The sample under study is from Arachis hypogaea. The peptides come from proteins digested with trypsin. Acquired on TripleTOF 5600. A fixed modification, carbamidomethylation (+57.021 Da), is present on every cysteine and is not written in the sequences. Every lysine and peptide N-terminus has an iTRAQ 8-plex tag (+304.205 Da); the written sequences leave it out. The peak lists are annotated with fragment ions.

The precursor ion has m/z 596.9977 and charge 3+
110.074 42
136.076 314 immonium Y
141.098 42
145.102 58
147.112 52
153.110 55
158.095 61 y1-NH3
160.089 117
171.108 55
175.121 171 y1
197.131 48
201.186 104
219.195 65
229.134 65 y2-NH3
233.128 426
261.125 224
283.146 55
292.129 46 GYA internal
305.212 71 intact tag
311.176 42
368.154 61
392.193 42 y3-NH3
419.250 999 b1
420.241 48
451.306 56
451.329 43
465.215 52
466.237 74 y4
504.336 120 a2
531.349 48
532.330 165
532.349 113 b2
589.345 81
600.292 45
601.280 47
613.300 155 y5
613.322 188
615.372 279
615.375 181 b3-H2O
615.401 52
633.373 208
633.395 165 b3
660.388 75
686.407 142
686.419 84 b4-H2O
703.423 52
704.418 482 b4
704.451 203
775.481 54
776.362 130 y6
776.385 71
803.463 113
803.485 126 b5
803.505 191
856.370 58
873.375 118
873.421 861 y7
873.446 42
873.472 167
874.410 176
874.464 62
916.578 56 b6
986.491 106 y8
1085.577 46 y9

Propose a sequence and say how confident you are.
  NITAVIPYFGYAR | 0.99